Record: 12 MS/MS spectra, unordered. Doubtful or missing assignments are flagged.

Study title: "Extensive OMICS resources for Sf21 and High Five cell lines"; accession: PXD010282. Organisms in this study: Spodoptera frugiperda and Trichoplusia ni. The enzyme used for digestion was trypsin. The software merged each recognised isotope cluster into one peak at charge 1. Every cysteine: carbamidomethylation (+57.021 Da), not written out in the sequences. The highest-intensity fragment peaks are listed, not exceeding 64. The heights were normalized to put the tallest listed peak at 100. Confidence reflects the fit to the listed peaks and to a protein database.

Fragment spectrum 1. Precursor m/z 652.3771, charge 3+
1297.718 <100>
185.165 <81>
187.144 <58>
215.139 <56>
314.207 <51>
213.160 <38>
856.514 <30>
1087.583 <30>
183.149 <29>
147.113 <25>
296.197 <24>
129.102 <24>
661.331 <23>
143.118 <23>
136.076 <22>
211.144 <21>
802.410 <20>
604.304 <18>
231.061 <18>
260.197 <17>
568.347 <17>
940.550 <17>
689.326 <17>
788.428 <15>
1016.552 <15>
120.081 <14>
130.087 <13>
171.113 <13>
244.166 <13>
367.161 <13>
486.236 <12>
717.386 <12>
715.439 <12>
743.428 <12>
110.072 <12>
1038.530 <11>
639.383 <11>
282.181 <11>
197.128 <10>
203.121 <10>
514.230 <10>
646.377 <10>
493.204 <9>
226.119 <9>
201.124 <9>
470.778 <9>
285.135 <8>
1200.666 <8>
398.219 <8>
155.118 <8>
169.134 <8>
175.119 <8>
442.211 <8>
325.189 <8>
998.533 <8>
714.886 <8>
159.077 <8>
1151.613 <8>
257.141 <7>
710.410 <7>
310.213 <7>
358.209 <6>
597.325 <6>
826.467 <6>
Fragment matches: 147.113 [y1 +K]; 260.197 [y2 +I]; 646.377 [y5 +KEE]; 856.514 [y7 +PI]; 1016.552 [y8 +C]; 1087.583 [y9 +A]; 1200.666 [y10 +I]; 1297.718 [y11 +P]; 714.886 [y12++ +M]; 213.160 [b2 +LV]; 314.207 [b3 +T]; 129.102 [y1-H2O]; 130.087 [y1-NH3]; 998.533 [y8-H2O]; 296.197 [b3-H2O]; 710.410 [b13-NH3++]; 185.165 [a2]; 183.149 [internal PI-CO]; 187.144 [internal TI-CO]; 197.128 [internal TI-H2O]; 201.124 [internal VT]; 211.144 [internal PI]; 215.139 [internal TI]; 282.181 [internal PIA]; 442.211 [internal PIAC]; 597.325 [internal PIKEE]
Best candidate: LVTIVMPIACPIKEEIK selected as M+1
Est. probability: 0.99
Modified residues: only the fixed ones | Intensity explained: 60%

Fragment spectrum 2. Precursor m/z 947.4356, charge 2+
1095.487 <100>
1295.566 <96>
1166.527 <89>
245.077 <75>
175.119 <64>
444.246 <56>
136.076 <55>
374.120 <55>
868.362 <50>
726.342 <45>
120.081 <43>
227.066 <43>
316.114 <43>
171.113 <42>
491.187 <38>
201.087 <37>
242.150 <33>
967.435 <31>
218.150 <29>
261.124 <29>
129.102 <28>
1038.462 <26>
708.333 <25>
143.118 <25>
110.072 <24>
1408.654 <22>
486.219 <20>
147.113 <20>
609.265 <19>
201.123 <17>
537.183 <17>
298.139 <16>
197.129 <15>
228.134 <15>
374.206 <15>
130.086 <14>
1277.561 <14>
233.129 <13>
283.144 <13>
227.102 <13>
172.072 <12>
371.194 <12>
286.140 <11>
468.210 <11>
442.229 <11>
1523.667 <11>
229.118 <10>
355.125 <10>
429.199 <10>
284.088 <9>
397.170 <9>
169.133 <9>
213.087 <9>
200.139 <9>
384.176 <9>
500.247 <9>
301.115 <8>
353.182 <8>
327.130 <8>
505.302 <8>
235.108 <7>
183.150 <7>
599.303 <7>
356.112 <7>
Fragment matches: 175.119 [y1 +R]; 609.265 [y4 +TW[+31.9898]D]; 708.333 [y5 +V]; 868.362 [y6 +C]; 967.435 [y7 +V]; 1038.462 [y8 +A]; 1095.487 [y9 +G]; 1166.527 [y10 +A]; 1295.566 [y11 +E]; 1408.654 [y12 +I]; 1523.667 [y13 +D]; 171.113 [b2 +GL]; 242.150 [b3 +A]; 371.194 [b4 +E]; 486.219 [b5 +D]; 599.303 [b6 +I]; 491.187 [y3-NH3]; 1277.561 [y11-H2O]; 353.182 [b4-H2O]; 468.210 [b5-H2O]; 143.118 [a2]; 201.087 [internal AE]; 201.123 [internal VT]; 227.066 [internal ED-H2O]; 228.134 [internal GAV]; 229.118 [internal DI]; 245.077 [internal ED]; 316.114 [internal AED]; 429.199 [internal LAED]
Best candidate: GLAEDIEAGAVCVTW[+31.9898]DR
Est. probability: 0.85
Modified residues: dioxidation on W15 | Intensity explained: 60%

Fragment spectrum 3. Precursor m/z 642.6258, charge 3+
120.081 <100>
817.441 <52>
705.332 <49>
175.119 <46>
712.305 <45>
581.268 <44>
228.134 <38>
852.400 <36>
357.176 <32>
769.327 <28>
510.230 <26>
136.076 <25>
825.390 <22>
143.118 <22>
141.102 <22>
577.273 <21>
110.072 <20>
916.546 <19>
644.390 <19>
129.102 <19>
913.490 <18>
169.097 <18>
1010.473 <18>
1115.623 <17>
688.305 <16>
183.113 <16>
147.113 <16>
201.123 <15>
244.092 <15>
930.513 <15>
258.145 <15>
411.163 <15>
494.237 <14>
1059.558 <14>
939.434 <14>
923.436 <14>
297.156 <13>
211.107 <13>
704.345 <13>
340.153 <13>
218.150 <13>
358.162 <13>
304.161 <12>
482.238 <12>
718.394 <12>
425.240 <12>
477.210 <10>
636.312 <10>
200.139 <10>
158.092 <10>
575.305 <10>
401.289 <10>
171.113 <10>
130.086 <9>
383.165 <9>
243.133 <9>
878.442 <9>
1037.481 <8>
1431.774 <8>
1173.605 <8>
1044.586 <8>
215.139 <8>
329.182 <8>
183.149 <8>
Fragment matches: 175.119 [y1 +R]; 304.161 [y2 +E]; 494.237 [y3 +W[+3.9949]]; 769.327 [y5 +QM[+15.9949]]; 411.163 [b4]; 510.230 [b5 +V]; 581.268 [b6 +A]; 712.305 [b7 +M]; 825.390 [b8 +L]; 939.434 [b9 +N]; 1010.473 [b10 +A]; 158.092 [y1-NH3]; 477.210 [y3-NH3]; 577.273 [y4-CH4SO]; 705.332 [y5-CH4SO]; 852.400 [y6-CH4SO]; 923.436 [y7-CH4SO]; 1037.481 [y8-CH4SO]; 383.165 [a4]; 482.238 [a5]; 110.072 [imm(H)]; 120.081 [imm(F)]
Best candidate: ASDHVAMLNAFQM[+15.9949]W[+3.9949]ER
Est. probability: 0.90
Modified residues: oxidation on M13 and oxidation to kynurenine on W14 | Intensity explained: 47%

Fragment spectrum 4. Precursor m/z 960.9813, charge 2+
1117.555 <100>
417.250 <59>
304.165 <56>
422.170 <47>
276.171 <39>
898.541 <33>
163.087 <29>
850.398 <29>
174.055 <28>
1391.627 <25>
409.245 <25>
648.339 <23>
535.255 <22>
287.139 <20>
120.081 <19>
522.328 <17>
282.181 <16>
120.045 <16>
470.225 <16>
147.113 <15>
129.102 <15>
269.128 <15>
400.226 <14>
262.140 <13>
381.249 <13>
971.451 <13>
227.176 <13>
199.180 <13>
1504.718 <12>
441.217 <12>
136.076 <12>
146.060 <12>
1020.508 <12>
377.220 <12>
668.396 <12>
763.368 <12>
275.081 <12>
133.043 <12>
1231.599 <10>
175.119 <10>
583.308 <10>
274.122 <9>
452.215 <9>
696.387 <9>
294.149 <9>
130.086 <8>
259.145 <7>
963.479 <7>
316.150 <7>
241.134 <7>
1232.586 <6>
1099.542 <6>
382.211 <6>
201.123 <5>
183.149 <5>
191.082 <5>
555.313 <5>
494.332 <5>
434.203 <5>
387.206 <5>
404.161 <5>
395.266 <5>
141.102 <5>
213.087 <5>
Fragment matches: 147.113 [y1 +K]; 262.140 [y2 +D]; 422.170 [y3 +C]; 535.255 [y4 +I]; 648.339 [y5 +L]; 763.368 [y6 +D]; 850.398 [y7 +S]; 963.479 [y8 +L]; 1020.508 [y9 +G]; 1117.555 [y10 +P]; 1231.599 [y11 +N]; 1391.627 [y12 +C]; 1504.718 [y13 +L]; 304.165 [b2 +W[+3.9949]L]; 417.250 [b3 +L]; 129.102 [y1-H2O]; 130.086 [y1-NH3]; 404.161 [y3-H2O]; 1099.542 [y10-H2O]; 163.087 [a1]; 276.171 [a2]; 199.180 [internal LL-CO]; 201.123 [internal LS]; 227.176 [internal LL]; 274.122 [internal LC]; 275.081 [internal CN]; 316.150 [internal LSD]; 382.211 [internal NPGL]; 387.206 [internal LLC]; 470.225 [internal PGLSD]; 583.308 [internal PGLSDL]; 133.043 [imm(C(cam))]
Best candidate: W[+3.9949]LLLCNPGLSDLICDK
Est. probability: 0.90
Modified residues: oxidation to kynurenine on W1 | Intensity explained: 63%

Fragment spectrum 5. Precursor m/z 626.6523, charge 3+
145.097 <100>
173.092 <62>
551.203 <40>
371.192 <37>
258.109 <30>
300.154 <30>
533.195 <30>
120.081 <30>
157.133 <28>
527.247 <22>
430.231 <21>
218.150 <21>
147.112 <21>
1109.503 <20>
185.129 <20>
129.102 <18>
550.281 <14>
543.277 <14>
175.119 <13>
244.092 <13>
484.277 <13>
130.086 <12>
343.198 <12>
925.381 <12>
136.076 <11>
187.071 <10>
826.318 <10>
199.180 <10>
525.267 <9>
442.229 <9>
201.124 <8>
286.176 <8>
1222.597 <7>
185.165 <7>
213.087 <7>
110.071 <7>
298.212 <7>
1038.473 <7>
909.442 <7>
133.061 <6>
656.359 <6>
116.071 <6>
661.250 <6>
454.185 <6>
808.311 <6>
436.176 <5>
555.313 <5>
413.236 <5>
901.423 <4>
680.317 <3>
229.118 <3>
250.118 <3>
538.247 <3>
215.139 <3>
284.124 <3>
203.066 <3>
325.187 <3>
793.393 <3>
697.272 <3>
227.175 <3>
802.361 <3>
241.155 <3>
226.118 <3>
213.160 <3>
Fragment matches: 147.112 [y1 +K]; 218.150 [y2 +A]; 430.231 [y4 +PD]; 697.272 [y6 +E[+23.9581]N]; 826.318 [y7 +E]; 925.381 [y8 +V]; 1038.473 [y9 +L]; 1109.503 [y10 +A]; 1222.597 [y11 +I]; 173.092 [b2 +TA]; 286.176 [b3 +I]; 543.277 [b6 +ADA]; 656.359 [b7 +I]; 129.102 [y1-H2O]; 130.086 [y1-NH3]; 201.124 [y2-NH3]; 527.247 [y5-NH3]; 808.311 [y7-H2O]; 454.185 [y8-H2O++]; 525.267 [b6-H2O]; 145.097 [a2]; 157.133 [internal AI-CO]; 185.129 [internal AI]; 185.165 [internal LV-CO]; 187.071 [internal AD]; 199.180 [internal II-CO]; 213.087 [internal PD]; 213.160 [internal LV]; 227.175 [internal II]; 229.118 [internal VE]; 258.109 [internal ADA]; 284.124 [internal PDA]; 298.212 [internal AII]; 300.154 [internal IAD]; 371.192 [internal AIAD]; 413.236 [internal DAII]
Best candidate: TAIADAIIALVEENPDAK and an aluminium ion in place of three protons (+23.958 Da), position not fixed by the fragments
Est. probability: 0.90

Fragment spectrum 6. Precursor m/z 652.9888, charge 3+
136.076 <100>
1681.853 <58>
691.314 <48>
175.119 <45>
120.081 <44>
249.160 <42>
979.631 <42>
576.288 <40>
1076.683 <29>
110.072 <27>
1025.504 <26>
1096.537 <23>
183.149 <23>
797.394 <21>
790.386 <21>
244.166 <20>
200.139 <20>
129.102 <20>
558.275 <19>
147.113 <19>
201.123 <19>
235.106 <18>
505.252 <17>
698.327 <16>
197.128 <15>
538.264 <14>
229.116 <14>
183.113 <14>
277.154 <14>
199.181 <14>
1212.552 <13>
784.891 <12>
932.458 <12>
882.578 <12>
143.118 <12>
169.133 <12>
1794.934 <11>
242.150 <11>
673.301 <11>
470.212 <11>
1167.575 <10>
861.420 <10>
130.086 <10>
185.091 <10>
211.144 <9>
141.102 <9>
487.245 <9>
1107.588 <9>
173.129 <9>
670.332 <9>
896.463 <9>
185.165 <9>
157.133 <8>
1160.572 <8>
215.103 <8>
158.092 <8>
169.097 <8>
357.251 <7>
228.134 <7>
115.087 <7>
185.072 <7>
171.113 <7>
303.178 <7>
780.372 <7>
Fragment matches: 175.119 [y1 +R]; 303.178 [y3 +GA]; 505.252 [y4 +W[+15.9949]]; 576.288 [y5 +A]; 691.314 [y6 +D]; 790.386 [y7 +V]; 861.420 [y8 +A]; 932.458 [y9 +A]; 1160.572 [y11 +VE]; 229.116 [b2 +LD]; 698.327 [b6]; 797.394 [b7 +V]; 896.463 [b8 +V]; 1025.504 [b9 +E]; 1096.537 [b10 +A]; 1167.575 [b11 +A]; 158.092 [y1-NH3]; 673.301 [y6-H2O]; 780.372 [b7-NH3]; 201.123 [a2]; 670.332 [a6]; 242.150 [internal AAV]; 470.212 [internal QFGH]; 110.072 [imm(H)]; 120.081 [imm(F)]
Best candidate: LDQFGHVVEAAVDAW[+15.9949]GAR
Est. probability: 0.90
Modified residues: oxidation on W15 | Intensity explained: 41%

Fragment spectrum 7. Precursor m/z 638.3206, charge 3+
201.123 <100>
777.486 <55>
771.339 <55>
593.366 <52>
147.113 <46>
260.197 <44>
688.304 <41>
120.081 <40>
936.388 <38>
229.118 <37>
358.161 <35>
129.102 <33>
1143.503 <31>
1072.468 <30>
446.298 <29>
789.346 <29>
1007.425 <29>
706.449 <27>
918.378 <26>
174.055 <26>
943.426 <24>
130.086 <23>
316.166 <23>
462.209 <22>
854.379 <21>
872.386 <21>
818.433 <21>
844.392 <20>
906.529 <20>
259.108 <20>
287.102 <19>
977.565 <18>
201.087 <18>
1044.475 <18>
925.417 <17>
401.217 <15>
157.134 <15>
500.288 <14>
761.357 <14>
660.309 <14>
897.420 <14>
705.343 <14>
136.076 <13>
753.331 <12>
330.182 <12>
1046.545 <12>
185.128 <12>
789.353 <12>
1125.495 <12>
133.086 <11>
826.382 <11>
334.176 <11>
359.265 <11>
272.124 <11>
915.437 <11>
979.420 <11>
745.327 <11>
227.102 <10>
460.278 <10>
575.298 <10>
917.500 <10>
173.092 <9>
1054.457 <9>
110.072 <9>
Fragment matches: 147.113 [y1 +K]; 260.197 [y2 +L]; 359.265 [y3 +V]; 446.298 [y4 +S]; 593.366 [y5 +F]; 706.449 [y6 +I]; 777.486 [y7 +A]; 906.529 [y8 +E]; 977.565 [y9 +A]; 462.209 [b3 +SW[+31.9898]R]; 688.304 [b5 +PE]; 789.353 [b6 +T]; 936.388 [b7 +M[+15.9949]]; 1007.425 [b8 +A]; 129.102 [y1-H2O]; 130.086 [y1-NH3]; 771.339 [b6-H2O]; 872.386 [b7-CH4SO]; 918.378 [b7-H2O]; 943.426 [b8-CH4SO]; 1072.468 [b9-CH4SO]; 1143.503 [b10-CH4SO]; 660.309 [a5]; 761.357 [a6]; 157.134 [internal AI-CO]; 173.092 [internal AE-CO]; 185.128 [internal AI]; 201.087 [internal AE]; 227.102 [internal PE]; 272.124 [internal AEA]; 316.166 [internal FSV-H2O]; 334.176 [internal FSV]; 120.081 [imm(F)]
Best candidate: SW[+31.9898]RPETM[+15.9949]AEAIFSVLK
Est. probability: 0.85
Modified residues: dioxidation on W2 and oxidation on M7 | Intensity explained: 60%

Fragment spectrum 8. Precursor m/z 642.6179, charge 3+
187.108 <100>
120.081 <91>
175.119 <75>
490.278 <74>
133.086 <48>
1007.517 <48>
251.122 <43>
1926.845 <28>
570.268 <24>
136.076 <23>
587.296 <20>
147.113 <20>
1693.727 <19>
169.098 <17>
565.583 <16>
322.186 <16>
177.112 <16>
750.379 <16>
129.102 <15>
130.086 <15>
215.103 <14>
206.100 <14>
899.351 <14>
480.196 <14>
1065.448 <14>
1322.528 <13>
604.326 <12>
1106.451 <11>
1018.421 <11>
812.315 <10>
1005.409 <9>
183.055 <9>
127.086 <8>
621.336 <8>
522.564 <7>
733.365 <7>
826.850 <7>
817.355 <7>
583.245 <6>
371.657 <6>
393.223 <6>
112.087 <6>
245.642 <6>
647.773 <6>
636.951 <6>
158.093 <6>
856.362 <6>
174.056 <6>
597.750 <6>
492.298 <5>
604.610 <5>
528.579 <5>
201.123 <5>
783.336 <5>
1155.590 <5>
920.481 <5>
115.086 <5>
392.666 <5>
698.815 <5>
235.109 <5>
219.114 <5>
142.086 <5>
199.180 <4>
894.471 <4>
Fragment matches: 175.119 [y1 +R]; 322.186 [y2 +F]; 393.223 [y3 +A]; 490.278 [y4 +P]; 245.642 [y4++]; 604.326 [y5 +N]; 733.365 [y6 +E]; 597.750 [y9++ +E[+37.9469]FF]; 856.362 [y13++]; 215.103 [b2 +DV]; 899.351 [b7]; 1322.528 [b10 +FFE]; 158.093 [y1-NH3]; 587.296 [y5-NH3]; 783.336 [y12-NH3++]; 1693.727 [y13-H2O]; 187.108 [a2]; 636.951 [precursor-NH3+++]; 169.098 [internal PA]; 219.114 [internal AF]; 112.087 [imm(R-NH3)]; 120.081 [imm(F)]
Best candidate: DVEQFIEFFENPAFR, carrying a calcium ion in place of two protons (+37.947 Da) at an undetermined site
Est. probability: 0.90

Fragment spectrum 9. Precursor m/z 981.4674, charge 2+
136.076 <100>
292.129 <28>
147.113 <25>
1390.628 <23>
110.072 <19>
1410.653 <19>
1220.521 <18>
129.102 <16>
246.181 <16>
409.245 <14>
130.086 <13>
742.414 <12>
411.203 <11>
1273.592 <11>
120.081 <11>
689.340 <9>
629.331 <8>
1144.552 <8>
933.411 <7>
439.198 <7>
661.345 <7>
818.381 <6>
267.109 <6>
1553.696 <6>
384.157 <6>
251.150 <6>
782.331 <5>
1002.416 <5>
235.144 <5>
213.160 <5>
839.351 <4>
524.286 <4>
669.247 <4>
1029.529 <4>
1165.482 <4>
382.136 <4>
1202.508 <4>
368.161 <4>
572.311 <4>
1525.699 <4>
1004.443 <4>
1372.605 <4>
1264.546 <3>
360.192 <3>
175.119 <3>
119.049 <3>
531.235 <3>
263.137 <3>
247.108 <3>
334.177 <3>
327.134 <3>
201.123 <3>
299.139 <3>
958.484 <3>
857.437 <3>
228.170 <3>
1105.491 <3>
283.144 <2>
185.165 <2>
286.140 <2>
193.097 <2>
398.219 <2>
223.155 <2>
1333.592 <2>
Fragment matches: 147.113 [y1 +K]; 246.181 [y2 +V]; 409.245 [y3 +Y]; 572.311 [y4 +Y]; 629.331 [y5 +G]; 742.414 [y6 +L]; 857.437 [y7 +D]; 958.484 [y8 +T]; 1029.529 [y9 +A]; 1144.552 [y10 +D]; 1273.592 [y11 +E]; 1410.653 [y12 +H]; 292.129 [b3 +AGY]; 439.198 [b4 +F]; 689.340 [b6 +LH]; 818.381 [b7 +E]; 933.411 [b8 +D]; 1004.443 [b9 +A]; 1105.491 [b10 +T]; 1220.521 [b11 +D]; 1390.628 [b13 +LG]; 1553.696 [b14 +Y]; 129.102 [y1-H2O]; 130.086 [y1-NH3]; 228.170 [y2-H2O]; 1202.508 [b11-H2O]; 1372.605 [b13-H2O]; 411.203 [a4]; 661.345 [a6]; 1525.699 [a14]; 223.155 [internal LH-CO]; 235.144 [internal YV-CO]; 251.150 [internal LH]; 263.137 [internal YV]; 267.109 [internal HE]; 286.140 [internal DLG]; 299.139 [internal YY-CO]; 327.134 [internal YY]; 334.177 [internal LGY]; 368.161 [internal GYF]; 382.136 [internal HED]; 384.157 [internal GYY]; 398.219 [internal FLH]; 110.072 [imm(H)]; 120.081 [imm(F)]; 136.076 [imm(Y)]
Best candidate: AGYFLHEDATDLGYYVK
Est. probability: 0.99
Modified residues: none | Intensity explained: 88%

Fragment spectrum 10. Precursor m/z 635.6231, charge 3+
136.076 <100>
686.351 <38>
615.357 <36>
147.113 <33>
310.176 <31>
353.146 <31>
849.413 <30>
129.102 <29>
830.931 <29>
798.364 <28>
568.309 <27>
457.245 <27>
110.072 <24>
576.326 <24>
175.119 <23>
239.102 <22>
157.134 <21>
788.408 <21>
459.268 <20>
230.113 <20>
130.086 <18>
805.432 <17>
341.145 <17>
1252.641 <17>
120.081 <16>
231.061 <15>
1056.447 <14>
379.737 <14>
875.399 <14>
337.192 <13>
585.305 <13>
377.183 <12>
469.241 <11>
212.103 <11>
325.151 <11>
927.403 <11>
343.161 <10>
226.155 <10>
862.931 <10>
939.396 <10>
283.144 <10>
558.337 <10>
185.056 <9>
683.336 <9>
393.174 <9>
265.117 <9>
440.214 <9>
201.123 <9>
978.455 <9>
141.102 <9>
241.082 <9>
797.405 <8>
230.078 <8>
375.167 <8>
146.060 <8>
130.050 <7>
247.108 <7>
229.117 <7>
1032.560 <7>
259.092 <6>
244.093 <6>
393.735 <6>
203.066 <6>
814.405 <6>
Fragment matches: 147.113 [y1 +K]; 310.176 [y2 +Y]; 457.245 [y3 +F]; 585.305 [y4 +Q]; 686.351 [y5 +T]; 849.413 [y6 +Y]; 978.455 [y7 +E]; 226.155 [b2 +KP]; 469.241 [b4 +NE]; 568.309 [b5 +V]; 683.336 [b6 +N[+0.9840]]; 798.364 [b7 +D]; 927.403 [b8 +E]; 1056.447 [b9 +E]; 129.102 [y1-H2O]; 130.086 [y1-NH3]; 440.214 [y3-NH3]; 201.123 [internal EV-CO]; 203.066 [internal N[+0.9840]D-CO]; 212.103 [internal PN]; 229.117 [internal EV]; 230.113 [internal TQ]; 231.061 [internal N[+0.9840]D]; 241.082 [internal EE-H2O]; 244.093 [internal NE]; 247.108 [internal YT-H2O]; 259.092 [internal EE]; 265.117 [internal YT]; 325.151 [internal NEV-H2O]; 341.145 [internal PNE]; 343.161 [internal NEV]; 375.167 [internal YTQ-H2O]; 377.183 [internal TQF]; 393.174 [internal YTQ]; 120.081 [imm(F)]; 136.076 [imm(Y)]
Best candidate: KPNEVN[+0.9840]DEEYTQFYK
Est. probability: 0.98
Modified residues: deamidation on N6 | Intensity explained: 59%

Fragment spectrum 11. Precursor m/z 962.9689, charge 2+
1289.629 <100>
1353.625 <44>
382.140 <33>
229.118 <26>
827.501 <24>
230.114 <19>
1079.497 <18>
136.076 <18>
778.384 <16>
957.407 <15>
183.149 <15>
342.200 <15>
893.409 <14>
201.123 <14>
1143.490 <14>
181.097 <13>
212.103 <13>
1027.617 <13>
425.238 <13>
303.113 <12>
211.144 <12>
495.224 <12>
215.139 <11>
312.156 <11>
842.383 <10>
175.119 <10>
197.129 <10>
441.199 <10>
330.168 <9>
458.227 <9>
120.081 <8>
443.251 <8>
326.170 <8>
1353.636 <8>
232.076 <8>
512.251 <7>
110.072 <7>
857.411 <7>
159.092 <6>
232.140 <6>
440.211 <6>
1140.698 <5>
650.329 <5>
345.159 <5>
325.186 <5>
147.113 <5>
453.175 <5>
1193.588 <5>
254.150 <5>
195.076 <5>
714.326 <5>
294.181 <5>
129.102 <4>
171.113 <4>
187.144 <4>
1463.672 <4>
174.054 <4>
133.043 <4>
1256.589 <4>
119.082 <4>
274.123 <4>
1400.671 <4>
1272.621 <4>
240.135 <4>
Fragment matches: 175.119 [y1 +R]; 232.140 [y2 +G]; 714.326 [y6]; 842.383 [y7 +Q]; 957.407 [y8 +D]; 1143.490 [y9 +W]; 1353.625 [y11 +PL]; 229.118 [b2 +ID]; 342.200 [b3 +I]; 443.251 [b4 +T]; 650.329 [y6-CH4SO]; 778.384 [y7-CH4SO]; 893.409 [y8-CH4SO]; 1079.497 [y9-CH4SO]; 1289.629 [y11-CH4SO]; 1463.672 [y12-H2O]; 425.238 [b4-H2O]; 1193.588 [b10-NH3]; 201.123 [a2]; 312.156 [internal DIT-H2O]; 330.168 [internal DIT]; 458.227 [internal DITQ]; 512.251 [internal PLWD]; 120.081 [imm(F)]; 159.092 [imm(W)]
Best candidate: IDITQPLWDQSTFM[+15.9949]GR selected as M+1
Est. probability: 0.99
Modified residues: oxidation on M14 | Intensity explained: 54%

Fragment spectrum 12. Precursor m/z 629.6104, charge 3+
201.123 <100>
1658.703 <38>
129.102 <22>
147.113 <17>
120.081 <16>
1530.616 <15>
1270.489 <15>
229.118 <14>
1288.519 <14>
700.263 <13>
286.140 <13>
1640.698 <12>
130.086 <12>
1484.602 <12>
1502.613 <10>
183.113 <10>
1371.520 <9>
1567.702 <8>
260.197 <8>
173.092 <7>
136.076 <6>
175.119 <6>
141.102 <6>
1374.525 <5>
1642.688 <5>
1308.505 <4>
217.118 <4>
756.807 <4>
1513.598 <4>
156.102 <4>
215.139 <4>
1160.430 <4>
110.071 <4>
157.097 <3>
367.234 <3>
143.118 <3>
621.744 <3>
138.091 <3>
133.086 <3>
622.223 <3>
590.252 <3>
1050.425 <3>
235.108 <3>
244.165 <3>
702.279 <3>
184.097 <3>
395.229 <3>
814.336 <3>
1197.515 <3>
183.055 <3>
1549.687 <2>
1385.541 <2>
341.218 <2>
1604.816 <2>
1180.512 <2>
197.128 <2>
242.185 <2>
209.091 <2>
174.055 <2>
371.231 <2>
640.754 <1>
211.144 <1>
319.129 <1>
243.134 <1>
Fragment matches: 147.113 [y1 +K]; 260.197 [y2 +L]; 1288.519 [y10]; 702.279 [y11++ +D]; 1502.613 [y12 +V]; 1658.703 [y14 +GV]; 229.118 [b2 +DL]; 286.140 [b3 +G]; 129.102 [y1-H2O]; 130.086 [y1-NH3]; 242.185 [y2-H2O]; 371.231 [y3-H2O]; 1385.541 [y11-H2O]; 1484.602 [y12-H2O]; 1640.698 [y14-H2O]; 201.123 [a2]; 157.097 [internal GV]; 215.139 [internal EL-CO]; 243.134 [internal EL]
Best candidate: DLGVVDVLCEACEELK + a calcium ion in place of two protons (+37.947 Da) (site open)
Est. probability: 0.40